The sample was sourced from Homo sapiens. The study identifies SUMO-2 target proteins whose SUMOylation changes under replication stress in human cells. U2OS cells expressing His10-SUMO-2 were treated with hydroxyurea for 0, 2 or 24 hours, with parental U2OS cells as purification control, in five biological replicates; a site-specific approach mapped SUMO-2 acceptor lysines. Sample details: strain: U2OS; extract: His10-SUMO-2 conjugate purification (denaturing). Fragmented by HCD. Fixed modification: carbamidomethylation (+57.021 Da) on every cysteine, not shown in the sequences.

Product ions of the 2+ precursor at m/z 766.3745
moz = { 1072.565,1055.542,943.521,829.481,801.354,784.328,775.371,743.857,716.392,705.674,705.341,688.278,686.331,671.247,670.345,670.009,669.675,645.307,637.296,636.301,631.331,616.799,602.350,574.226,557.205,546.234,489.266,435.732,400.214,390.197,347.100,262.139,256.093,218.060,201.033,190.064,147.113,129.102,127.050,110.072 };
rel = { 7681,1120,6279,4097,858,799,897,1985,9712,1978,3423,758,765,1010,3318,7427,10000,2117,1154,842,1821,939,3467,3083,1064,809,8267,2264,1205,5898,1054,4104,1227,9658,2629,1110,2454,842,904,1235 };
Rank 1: [Carbamyl]-AKGCENLNIVQDK (strong, 85%)
PTMs: carbamylation on the N-terminus
Theoretical neutral mass: 1530.7460 Da
Mass error: -7.6 ppm
Share of listed intensity explained: 58%
Bond coverage: 11 of 12
Protein match: FMR1-interacting protein NUFIP2 (NUFIP2, Q7Z417)
Location: 231-243
Taxon: Homo sapiens
Precursor neutral mass: 1530.734 Da
Residues whose order the peaks leave open: A1-K2
Explained peaks:
- 147.113: y1
- 262.139: y2
- 390.197: y3
- 489.266: y4
- 602.350: y5
- 716.392: y6
- 829.481: y7
- 943.521: y8
- 1072.565: y9
- 616.799: y10^2
- 645.307: y11^2
- 129.102: y1-18
- 1055.542: y9-17
- 636.301: y11-18^2
- 190.064: int GC-28
- 218.060: int GC
- 347.100: int GCE